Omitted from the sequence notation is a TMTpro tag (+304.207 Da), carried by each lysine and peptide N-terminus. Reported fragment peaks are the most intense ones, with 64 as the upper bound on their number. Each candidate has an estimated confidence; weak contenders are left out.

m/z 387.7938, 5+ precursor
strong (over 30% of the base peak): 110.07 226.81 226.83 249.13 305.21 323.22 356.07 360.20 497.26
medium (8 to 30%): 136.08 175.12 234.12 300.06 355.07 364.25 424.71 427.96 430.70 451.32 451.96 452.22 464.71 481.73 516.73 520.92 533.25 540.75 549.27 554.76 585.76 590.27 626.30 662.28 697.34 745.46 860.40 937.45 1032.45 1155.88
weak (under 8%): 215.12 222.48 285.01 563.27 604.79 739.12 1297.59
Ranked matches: {"LNFSHGDYAEHGQR": "high, 99%"}
PTMs: only the fixed ones | Chemical formula: C78[13C]7H124N24[15N]2O26 | Matched intensity: 44% | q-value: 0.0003 | Order not fixed by the main ion series: L1-H5, G6-D7, G12-Q13
Marked peaks: 110.07 [imm H], 136.08 [imm Y], 175.12 [y1], 249.13 [y4²⁺], 305.21 [whole tag], 360.20 [y3], 430.70 [y7²⁺], 497.26 [y4], 516.73 [y9²⁺], 626.30 [y5], 697.34 [y6], 860.40 [y7], 1032.45 [y9]

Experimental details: Digest: trypsin. Analysis was carried out on Orbitrap Fusion Lumos.